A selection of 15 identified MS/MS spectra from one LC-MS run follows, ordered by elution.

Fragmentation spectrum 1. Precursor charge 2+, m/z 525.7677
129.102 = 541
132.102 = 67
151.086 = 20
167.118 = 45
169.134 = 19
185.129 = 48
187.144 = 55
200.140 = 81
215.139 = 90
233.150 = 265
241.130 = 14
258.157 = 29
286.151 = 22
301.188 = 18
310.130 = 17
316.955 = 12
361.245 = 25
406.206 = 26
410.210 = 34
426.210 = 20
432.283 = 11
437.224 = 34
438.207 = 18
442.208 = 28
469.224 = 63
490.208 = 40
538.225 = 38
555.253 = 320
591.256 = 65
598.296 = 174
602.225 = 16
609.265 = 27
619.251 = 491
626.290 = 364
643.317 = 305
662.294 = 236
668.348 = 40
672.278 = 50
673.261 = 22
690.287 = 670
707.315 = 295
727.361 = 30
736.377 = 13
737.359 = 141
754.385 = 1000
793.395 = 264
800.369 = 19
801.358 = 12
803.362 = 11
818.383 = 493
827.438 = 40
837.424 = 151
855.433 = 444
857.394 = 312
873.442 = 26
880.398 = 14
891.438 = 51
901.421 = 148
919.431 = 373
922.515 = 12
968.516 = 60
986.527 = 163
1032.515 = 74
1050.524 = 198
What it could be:
1. REM(+15.99)GEAKTL, 0.99
Interpreted peaks: 132.10 -> y1, 215.14 -> y2-H2O, 233.15 -> y2, 258.16 -> a2, 286.15 -> b2, 301.19 -> int(AKT), 310.13 -> b5++, 361.25 -> y3, 426.21 -> b4-CH4SO, 432.28 -> y4, 490.21 -> b4, 555.25 -> b5-CH4SO, 591.26 -> a5, 602.23 -> b5-NH3, 619.25 -> b5, 626.29 -> b6-CH4SO, 662.29 -> a6, 672.28 -> b6-H2O, 673.26 -> b6-NH3, 690.29 -> b6, 754.39 -> b7-CH4SO, 800.37 -> b7-H2O, 801.36 -> b7-NH3, 818.38 -> b7, 855.43 -> b8-CH4SO, 891.44 -> a8, 901.42 -> b8-H2O, 919.43 -> b8, 1050.52 -> parent

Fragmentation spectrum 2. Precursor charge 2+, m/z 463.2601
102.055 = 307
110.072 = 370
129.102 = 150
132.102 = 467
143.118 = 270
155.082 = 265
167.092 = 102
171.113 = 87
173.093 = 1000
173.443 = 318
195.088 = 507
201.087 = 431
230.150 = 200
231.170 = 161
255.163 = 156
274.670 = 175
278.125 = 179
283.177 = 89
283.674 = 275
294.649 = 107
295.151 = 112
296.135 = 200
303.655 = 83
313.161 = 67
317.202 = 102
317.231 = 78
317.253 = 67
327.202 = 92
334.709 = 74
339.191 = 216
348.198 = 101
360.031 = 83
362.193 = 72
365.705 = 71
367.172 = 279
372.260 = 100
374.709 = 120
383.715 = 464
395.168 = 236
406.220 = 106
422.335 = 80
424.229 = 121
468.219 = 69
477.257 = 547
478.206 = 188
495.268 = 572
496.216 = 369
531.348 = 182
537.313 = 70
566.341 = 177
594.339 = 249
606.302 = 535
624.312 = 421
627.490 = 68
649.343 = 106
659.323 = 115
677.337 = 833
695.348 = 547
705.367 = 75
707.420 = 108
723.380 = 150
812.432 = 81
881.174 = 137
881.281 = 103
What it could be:
1. AEGHTKAVL, 0.99
Interpreted peaks: 102.06 -> imm E, 110.07 -> imm H, 132.10 -> y1, 143.12 -> int(AV-CO), 167.09 -> int(GH-CO), 171.11 -> int(AV), 173.09 -> a2, 195.09 -> int(GH), 201.09 -> b2, 230.15 -> int(TK), 231.17 -> y2, 278.13 -> int(GHT-H2O), 296.14 -> int(GHT), 303.66 -> b6-H2O++, 334.71 -> y6++, 367.17 -> a4, 395.17 -> b4, 424.23 -> int(GHTK), 468.22 -> a5, 478.21 -> b5-H2O, 496.22 -> b5, 531.35 -> y5, 606.30 -> b6-H2O, 624.31 -> b6, 677.34 -> b7-H2O, 695.35 -> b7, 707.42 -> y7-H2O

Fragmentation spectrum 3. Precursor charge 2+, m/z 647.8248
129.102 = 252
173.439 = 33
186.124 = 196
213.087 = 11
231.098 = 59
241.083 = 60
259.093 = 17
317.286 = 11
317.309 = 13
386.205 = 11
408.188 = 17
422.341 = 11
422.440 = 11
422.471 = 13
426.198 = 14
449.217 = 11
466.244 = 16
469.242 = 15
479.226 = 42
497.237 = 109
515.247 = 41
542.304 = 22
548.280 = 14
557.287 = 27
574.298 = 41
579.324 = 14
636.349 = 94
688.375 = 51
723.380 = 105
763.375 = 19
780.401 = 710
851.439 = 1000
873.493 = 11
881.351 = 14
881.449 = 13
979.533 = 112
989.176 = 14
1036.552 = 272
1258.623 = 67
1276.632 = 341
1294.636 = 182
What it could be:
1. EEGKAGSGLRQY, 0.99
Interpreted peaks: 186.12 -> int(GK), 231.10 -> a2, 241.08 -> b2-H2O, 259.09 -> b2, 386.21 -> int(EGKA), 426.20 -> b4-H2O, 449.22 -> y3-NH3, 466.24 -> y3, 497.24 -> b5-H2O, 515.25 -> b5, 548.28 -> b11-H2O++, 557.29 -> b11++, 574.30 -> y11-H2O++, 579.32 -> y4, 636.35 -> y5, 723.38 -> y6, 763.38 -> y7-NH3, 780.40 -> y7, 851.44 -> y8, 979.53 -> y9, 1036.55 -> y10, 1294.64 -> parent

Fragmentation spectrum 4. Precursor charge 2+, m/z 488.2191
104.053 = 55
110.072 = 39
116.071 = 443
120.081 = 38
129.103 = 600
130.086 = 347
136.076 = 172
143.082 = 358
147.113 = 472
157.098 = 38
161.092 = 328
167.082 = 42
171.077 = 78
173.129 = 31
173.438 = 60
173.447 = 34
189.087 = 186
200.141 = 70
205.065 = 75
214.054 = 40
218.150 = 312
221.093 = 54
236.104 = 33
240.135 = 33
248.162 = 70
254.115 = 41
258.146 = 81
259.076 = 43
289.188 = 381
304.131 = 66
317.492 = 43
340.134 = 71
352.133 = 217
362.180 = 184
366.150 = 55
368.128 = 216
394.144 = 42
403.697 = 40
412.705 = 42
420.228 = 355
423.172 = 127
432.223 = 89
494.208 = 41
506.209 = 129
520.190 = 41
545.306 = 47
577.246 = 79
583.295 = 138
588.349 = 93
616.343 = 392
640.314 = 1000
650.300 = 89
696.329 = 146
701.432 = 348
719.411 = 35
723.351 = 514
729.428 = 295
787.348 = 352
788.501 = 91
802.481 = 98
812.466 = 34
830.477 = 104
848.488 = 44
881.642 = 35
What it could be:
1. STM(+15.99)GYMAAK, 0.99
Interpreted peaks: 104.05 -> imm M, 129.10 -> y1-H2O, 130.09 -> y1-NH3, 136.08 -> imm Y, 143.08 -> int(AA), 147.11 -> y1, 161.09 -> a2, 171.08 -> b2-H2O, 189.09 -> b2, 200.14 -> y2-H2O, 205.07 -> int(M(+15.99)G), 218.15 -> y2, 221.09 -> int(GY), 289.19 -> y3, 352.13 -> int(GYM), 366.15 -> int(YMA), 368.13 -> int(M(+15.99)GY), 420.23 -> y4, 423.17 -> int(GYMA), 583.30 -> y5, 640.31 -> y6, 723.35 -> y7-CH4SO, 787.35 -> y7

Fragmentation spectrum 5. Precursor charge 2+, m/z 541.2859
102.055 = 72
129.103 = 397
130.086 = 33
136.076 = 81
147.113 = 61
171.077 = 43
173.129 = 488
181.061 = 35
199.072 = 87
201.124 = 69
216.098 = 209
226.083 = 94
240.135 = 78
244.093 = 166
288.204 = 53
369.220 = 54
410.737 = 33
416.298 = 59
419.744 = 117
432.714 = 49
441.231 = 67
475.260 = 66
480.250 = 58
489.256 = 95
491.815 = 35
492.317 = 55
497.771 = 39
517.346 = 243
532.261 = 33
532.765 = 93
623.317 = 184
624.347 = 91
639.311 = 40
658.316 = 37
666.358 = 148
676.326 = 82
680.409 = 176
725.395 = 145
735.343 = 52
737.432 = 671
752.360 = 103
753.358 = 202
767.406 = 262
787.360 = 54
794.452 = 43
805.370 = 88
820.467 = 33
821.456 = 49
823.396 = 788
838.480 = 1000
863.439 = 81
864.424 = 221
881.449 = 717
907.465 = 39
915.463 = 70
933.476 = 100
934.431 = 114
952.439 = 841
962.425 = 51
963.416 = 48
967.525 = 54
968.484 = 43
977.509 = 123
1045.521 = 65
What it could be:
1. NETGYTKRL, 0.99
Interpreted peaks: 102.06 -> imm E, 136.08 -> imm Y, 216.10 -> a2, 226.08 -> b2-H2O, 244.09 -> b2, 288.20 -> y2, 369.22 -> y6++, 410.74 -> y7-H2O++, 416.30 -> y3, 419.74 -> y7++, 475.26 -> y8-H2O++, 517.35 -> y4, 680.41 -> y5, 737.43 -> y6, 820.47 -> y7-H2O, 821.46 -> y7-NH3, 838.48 -> y7, 967.53 -> y8
Likely interfering peptide: KEAETRAEF, charge 2, m/z 540.77; its peaks: 623.32 -> y5, 752.36 -> y6, 823.40 -> y7, 952.44 -> y8

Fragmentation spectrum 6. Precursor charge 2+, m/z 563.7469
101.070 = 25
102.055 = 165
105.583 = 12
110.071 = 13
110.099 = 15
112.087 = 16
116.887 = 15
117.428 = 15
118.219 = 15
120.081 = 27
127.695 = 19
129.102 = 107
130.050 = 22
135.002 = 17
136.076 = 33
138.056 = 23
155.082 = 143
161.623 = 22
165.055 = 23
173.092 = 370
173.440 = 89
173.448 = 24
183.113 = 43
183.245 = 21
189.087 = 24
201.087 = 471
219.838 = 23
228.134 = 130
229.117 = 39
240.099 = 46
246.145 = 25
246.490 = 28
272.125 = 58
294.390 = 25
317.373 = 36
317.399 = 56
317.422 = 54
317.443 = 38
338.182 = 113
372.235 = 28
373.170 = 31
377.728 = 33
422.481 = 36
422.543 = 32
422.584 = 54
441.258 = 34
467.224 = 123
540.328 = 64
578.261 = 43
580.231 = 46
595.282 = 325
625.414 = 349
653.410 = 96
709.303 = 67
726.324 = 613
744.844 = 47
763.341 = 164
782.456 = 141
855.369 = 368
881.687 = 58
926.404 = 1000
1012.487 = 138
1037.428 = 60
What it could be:
1. AEAEMQERY, 0.99
Interpreted peaks: 101.07 -> imm Q, 102.06 -> imm E, 112.09 -> imm R-NH3, 136.08 -> imm Y, 173.09 -> a2, 201.09 -> b2, 272.13 -> b3, 338.18 -> y2, 467.22 -> y3, 578.26 -> y4-NH3, 595.28 -> y4, 709.30 -> y5-NH3, 726.32 -> y5, 855.37 -> y6, 926.40 -> y7, 1037.43 -> y8-H2O

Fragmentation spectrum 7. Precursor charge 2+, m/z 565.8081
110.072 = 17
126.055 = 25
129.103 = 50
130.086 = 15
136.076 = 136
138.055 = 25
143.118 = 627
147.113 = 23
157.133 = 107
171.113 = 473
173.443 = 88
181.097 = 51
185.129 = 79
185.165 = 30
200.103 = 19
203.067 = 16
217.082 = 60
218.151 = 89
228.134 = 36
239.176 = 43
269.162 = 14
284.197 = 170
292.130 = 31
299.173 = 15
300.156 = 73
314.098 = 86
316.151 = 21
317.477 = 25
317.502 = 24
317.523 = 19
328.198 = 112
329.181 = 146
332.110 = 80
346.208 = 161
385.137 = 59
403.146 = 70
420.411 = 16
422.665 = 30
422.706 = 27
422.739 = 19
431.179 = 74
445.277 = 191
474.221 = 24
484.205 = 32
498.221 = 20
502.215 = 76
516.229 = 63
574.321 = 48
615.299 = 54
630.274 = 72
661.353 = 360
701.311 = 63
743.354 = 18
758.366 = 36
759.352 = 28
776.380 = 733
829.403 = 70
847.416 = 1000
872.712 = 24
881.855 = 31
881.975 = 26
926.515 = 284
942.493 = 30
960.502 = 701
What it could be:
1. AVLADSEVQAK, 0.99
Interpreted peaks: 129.10 -> y1-H2O, 130.09 -> y1-NH3, 143.12 -> a2, 147.11 -> y1, 157.13 -> int(LA-CO), 171.11 -> b2, 185.13 -> int(LA), 200.10 -> int(QA), 203.07 -> int(DS), 217.08 -> int(SE), 218.15 -> y2, 228.13 -> int(VQ), 284.20 -> b3, 299.17 -> int(VQA), 300.16 -> int(LAD), 314.10 -> int(DSE-H2O), 316.15 -> int(SEV), 328.20 -> y3-H2O, 329.18 -> y3-NH3, 332.11 -> int(DSE), 346.21 -> y3, 403.15 -> int(ADSE), 431.18 -> int(DSEV), 445.28 -> y4, 574.32 -> y5, 661.35 -> y6, 758.37 -> y7-H2O, 759.35 -> y7-NH3, 776.38 -> y7, 829.40 -> y8-H2O, 847.42 -> y8, 942.49 -> y9-H2O, 960.50 -> y9

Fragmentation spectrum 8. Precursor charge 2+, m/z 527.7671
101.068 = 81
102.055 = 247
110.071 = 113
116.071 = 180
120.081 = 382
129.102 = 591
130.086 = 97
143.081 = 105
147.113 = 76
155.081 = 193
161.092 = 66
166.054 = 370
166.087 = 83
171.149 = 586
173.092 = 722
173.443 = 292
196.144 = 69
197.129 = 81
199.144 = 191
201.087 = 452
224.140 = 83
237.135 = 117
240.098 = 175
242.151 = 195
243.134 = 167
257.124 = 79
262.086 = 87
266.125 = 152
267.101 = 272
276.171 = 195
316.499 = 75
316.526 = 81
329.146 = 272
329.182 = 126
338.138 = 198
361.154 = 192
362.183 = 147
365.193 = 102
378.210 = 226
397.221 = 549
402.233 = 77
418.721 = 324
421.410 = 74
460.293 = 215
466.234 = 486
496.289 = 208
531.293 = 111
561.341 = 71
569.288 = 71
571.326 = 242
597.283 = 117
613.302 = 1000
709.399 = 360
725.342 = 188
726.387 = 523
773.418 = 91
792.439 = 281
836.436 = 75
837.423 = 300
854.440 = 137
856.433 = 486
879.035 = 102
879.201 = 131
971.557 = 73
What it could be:
1. AEQLFKATM(+15.99), 0.99
Interpreted peaks: 102.06 -> imm E, 120.08 -> imm F, 166.05 -> y1, 173.09 -> a2, 201.09 -> b2, 267.10 -> y2, 329.15 -> b3, 338.14 -> y3, 402.23 -> y4-CH4SO, 418.72 -> y7-H2O++, 460.29 -> int(LFKA), 466.23 -> y4, 613.30 -> y5, 726.39 -> y6, 836.44 -> y7-H2O, 837.42 -> y7-NH3, 854.44 -> y7
Likely interfering peptide: VVM(+15.99)NVVHQL, charge 2, m/z 527.79; its peaks: 199.14 -> b2, 397.22 -> y3, 496.29 -> y4, 709.40 -> y6, 856.43 -> y7

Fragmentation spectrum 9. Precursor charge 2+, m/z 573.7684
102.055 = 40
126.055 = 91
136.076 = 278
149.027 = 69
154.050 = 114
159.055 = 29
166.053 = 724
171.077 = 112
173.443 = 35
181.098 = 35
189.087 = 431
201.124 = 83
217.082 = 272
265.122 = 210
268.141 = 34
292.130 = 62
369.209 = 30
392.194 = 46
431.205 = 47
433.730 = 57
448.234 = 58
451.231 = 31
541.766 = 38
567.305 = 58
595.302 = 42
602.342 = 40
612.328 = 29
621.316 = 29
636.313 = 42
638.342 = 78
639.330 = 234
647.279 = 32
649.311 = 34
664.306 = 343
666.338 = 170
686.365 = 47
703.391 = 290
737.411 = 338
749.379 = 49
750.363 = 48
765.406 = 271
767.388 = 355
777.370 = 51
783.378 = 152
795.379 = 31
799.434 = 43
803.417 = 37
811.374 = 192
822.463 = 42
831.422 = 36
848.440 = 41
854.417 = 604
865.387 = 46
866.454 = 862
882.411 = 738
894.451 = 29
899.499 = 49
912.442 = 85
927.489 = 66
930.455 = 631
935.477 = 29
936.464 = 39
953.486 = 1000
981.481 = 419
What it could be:
1. SEYQRFAVM(+15.99), 0.99
Interpreted peaks: 102.06 -> imm E, 136.08 -> imm Y, 166.05 -> y1, 189.09 -> a2, 201.12 -> y2-CH4SO, 217.08 -> b2, 265.12 -> y2, 292.13 -> int(YQ), 448.23 -> int(YQR), 541.77 -> parent-CH4SO++, 595.30 -> int(YQRF), 636.31 -> a5, 639.33 -> y5, 647.28 -> b5-NH3, 664.31 -> b5, 703.39 -> y6-CH4SO, 750.36 -> y6-NH3, 767.39 -> y6, 783.38 -> a6, 811.37 -> b6, 854.42 -> a7, 865.39 -> b7-NH3, 866.45 -> y7-CH4SO, 882.41 -> b7, 930.46 -> y7, 953.49 -> a8, 981.48 -> b8

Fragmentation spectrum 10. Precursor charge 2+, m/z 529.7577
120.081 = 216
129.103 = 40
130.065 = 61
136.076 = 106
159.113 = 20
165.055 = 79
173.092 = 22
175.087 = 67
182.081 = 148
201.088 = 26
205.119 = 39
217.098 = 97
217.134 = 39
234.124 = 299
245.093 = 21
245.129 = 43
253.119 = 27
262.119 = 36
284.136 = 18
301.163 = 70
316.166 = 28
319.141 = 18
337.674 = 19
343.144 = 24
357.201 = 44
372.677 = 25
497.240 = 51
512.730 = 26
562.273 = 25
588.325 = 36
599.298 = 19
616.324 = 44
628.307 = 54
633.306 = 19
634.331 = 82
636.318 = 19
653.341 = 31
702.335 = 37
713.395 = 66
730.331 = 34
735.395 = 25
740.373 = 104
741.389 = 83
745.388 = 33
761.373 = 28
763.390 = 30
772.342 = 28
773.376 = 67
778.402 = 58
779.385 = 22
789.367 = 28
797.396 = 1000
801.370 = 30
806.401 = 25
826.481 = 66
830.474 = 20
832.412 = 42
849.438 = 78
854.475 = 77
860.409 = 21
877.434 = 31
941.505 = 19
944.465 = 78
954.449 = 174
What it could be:
1. NFGSRPFAY, 0.99
Interpreted peaks: 120.08 -> imm F, 136.08 -> imm Y, 182.08 -> y1, 217.13 -> int(PF-CO), 234.12 -> a2, 245.09 -> b2-NH3, 245.13 -> int(PF), 253.12 -> y2, 262.12 -> b2, 301.16 -> int(GSR), 316.17 -> int(PFA), 319.14 -> b3, 497.24 -> y4, 562.27 -> b5, 636.32 -> y5-NH3, 653.34 -> y5, 740.37 -> y6, 778.40 -> a7, 779.39 -> y7-H2O, 789.37 -> b7-NH3, 797.40 -> y7, 806.40 -> b7, 849.44 -> a8, 860.41 -> b8-NH3, 877.43 -> b8, 944.47 -> y8

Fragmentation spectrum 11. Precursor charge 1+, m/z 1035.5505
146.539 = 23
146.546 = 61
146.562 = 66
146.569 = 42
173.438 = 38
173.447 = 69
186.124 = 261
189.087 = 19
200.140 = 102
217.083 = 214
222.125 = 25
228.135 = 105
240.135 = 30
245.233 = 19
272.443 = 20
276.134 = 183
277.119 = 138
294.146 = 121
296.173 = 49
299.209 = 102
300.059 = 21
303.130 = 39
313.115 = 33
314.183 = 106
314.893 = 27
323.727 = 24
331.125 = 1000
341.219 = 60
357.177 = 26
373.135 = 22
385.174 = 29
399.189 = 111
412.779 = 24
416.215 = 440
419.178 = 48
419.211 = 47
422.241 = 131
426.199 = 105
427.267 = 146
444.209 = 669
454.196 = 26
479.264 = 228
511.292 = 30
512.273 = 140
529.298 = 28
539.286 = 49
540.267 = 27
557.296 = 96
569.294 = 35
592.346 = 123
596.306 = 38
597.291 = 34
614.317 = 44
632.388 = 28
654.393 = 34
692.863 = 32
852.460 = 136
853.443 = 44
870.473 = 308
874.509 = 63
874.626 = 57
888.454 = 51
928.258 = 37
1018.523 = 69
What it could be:
1. SENLLGKQF, 0.99
Interpreted peaks: 186.12 -> int(GK), 189.09 -> a2, 200.14 -> int(NL-CO), 217.08 -> b2, 228.14 -> int(NL), 276.13 -> y2-H2O, 294.15 -> y2, 299.21 -> int(LGK), 303.13 -> a3, 314.18 -> int(GKQ), 331.13 -> b3, 341.22 -> int(NLL), 357.18 -> int(ENL), 416.22 -> a4, 422.24 -> y3, 426.20 -> b4-H2O, 427.27 -> int(LGKQ), 444.21 -> b4, 479.26 -> y4, 529.30 -> a5, 539.29 -> b5-H2O, 540.27 -> b5-NH3, 557.30 -> b5, 592.35 -> y5, 596.31 -> b6-H2O, 597.29 -> b6-NH3, 614.32 -> b6, 852.46 -> b8-H2O, 853.44 -> b8-NH3, 870.47 -> b8, 1018.52 -> parent-NH3

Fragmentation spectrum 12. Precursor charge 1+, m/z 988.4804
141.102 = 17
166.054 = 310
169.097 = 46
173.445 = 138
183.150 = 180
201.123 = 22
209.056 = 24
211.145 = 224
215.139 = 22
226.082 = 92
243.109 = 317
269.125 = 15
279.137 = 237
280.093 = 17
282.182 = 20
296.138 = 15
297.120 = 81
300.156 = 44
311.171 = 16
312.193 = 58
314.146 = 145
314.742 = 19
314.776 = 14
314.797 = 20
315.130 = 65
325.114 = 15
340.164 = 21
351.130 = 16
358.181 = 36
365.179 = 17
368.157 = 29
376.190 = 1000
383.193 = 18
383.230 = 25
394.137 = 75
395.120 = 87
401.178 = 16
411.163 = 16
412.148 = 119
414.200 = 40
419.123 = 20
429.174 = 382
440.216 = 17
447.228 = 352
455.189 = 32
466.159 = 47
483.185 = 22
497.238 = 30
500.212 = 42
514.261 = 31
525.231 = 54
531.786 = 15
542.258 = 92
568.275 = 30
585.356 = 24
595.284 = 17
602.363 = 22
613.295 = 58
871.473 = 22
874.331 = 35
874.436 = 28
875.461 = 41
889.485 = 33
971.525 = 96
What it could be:
1. NQADIAPLM(+15.99), 0.99
Interpreted peaks: 141.10 -> int(AP-CO), 166.05 -> y1, 169.10 -> int(AP), 183.15 -> int(PL-CO), 211.15 -> int(PL), 215.14 -> y2-CH4SO, 243.11 -> b2, 279.14 -> y2, 282.18 -> int(IAP), 300.16 -> int(ADI), 312.19 -> y3-CH4SO, 314.15 -> b3, 315.13 -> int(QAD), 358.18 -> y3-H2O, 376.19 -> y3, 383.23 -> y4-CH4SO, 401.18 -> a4, 411.16 -> b4-H2O, 412.15 -> b4-NH3, 429.17 -> b4, 447.23 -> y4, 514.26 -> a5, 525.23 -> b5-NH3, 542.26 -> b5, 595.28 -> b6-H2O, 613.30 -> b6, 874.44 -> y8

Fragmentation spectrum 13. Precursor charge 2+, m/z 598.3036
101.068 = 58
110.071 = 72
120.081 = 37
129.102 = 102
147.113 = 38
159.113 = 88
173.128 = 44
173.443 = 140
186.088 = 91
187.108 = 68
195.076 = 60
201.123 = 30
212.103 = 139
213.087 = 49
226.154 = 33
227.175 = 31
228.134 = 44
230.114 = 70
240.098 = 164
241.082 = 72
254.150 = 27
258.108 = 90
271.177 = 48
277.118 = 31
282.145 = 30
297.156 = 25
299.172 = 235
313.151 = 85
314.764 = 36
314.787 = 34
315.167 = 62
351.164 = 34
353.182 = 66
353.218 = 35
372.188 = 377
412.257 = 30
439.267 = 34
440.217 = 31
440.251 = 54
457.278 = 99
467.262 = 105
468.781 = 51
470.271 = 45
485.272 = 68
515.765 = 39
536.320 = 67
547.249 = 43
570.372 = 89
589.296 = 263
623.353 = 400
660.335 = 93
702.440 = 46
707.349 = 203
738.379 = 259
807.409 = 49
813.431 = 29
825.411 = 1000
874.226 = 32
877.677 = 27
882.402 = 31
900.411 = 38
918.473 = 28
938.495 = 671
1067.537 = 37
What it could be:
1. QEISDSTRIF, 0.99
Interpreted peaks: 120.08 -> imm F, 173.13 -> int(IS-CO), 201.12 -> int(IS), 230.11 -> a2, 240.10 -> b2-H2O, 241.08 -> b2-NH3, 258.11 -> b2, 353.18 -> b3-H2O, 440.22 -> b4-H2O, 515.77 -> b9++, 536.32 -> y4, 589.30 -> parent-H2O++, 623.35 -> y5, 738.38 -> y6, 825.41 -> y7, 900.41 -> b8-NH3, 938.50 -> y8, 1067.54 -> y9

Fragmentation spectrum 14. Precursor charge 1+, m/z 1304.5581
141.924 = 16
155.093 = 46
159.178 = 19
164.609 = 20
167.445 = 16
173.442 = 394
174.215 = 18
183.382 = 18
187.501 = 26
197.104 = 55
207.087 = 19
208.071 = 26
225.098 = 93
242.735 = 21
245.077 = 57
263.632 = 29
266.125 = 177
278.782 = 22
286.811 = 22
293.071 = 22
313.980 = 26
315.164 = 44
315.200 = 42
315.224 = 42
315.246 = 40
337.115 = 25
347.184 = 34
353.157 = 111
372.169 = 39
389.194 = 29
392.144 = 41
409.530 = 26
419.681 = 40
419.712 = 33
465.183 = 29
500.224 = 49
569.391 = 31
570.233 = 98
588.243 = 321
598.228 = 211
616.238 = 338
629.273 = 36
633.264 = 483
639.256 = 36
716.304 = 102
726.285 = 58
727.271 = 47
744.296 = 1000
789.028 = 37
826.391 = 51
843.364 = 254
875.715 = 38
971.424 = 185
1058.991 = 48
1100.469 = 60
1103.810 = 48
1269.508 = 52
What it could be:
1. DEFSHQVQEW, 0.99
Interpreted peaks: 197.10 -> int(SH-CO), 207.09 -> int(SH-H2O), 225.10 -> int(SH), 245.08 -> b2, 266.13 -> int(HQ), 353.16 -> int(SHQ), 372.17 -> int(FSH), 392.14 -> b3, 500.22 -> int(FSHQ), 588.24 -> a5, 598.23 -> b5-H2O, 616.24 -> b5, 716.30 -> a6, 726.29 -> b6-H2O, 727.27 -> b6-NH3, 744.30 -> b6, 826.39 -> y6, 843.36 -> b7, 971.42 -> b8, 1100.47 -> b9

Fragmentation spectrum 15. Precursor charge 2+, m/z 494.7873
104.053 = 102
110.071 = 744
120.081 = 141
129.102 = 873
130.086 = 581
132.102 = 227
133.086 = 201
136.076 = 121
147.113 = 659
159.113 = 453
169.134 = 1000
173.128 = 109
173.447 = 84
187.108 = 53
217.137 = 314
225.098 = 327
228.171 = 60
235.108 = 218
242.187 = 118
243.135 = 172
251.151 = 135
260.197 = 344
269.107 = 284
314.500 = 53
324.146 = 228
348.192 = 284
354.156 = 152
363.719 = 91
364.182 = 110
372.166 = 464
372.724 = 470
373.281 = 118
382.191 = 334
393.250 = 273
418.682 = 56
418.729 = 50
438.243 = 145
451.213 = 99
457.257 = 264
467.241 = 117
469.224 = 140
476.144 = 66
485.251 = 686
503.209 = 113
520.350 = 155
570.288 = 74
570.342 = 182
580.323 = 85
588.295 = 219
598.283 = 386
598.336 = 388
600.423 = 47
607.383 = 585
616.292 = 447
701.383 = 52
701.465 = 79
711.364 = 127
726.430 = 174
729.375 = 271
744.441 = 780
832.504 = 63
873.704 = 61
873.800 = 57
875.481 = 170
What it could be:
1. LMHSFILK, 0.99
Interpreted peaks: 104.05 -> imm M, 110.07 -> imm H, 120.08 -> imm F, 129.10 -> y1-H2O, 130.09 -> y1-NH3, 147.11 -> y1, 217.14 -> a2, 225.10 -> int(HS), 235.11 -> int(SF), 242.19 -> y2-H2O, 260.20 -> y2, 269.11 -> int(MH), 348.19 -> int(SFI), 354.16 -> int(HSF-H2O), 363.72 -> y6-H2O++, 364.18 -> b3-H2O, 372.17 -> int(HSF), 372.72 -> y6++, 373.28 -> y3, 382.19 -> b3, 438.24 -> y7++, 451.21 -> b4-H2O, 469.22 -> b4, 485.25 -> int(HSFI), 503.21 -> int(MHSF), 520.35 -> y4, 588.30 -> a5, 598.28 -> b5-H2O, 607.38 -> y5, 616.29 -> b5, 701.38 -> a6, 711.36 -> b6-H2O, 726.43 -> y6-H2O, 729.38 -> b6, 744.44 -> y6, 875.48 -> y7

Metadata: This one is from Homo sapiens. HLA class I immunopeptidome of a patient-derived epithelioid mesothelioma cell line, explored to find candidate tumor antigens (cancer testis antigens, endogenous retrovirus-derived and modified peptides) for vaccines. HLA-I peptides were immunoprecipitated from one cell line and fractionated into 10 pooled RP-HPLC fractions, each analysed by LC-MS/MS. The workflow contained no protease digestion step. Source instrument: Orbitrap Fusion.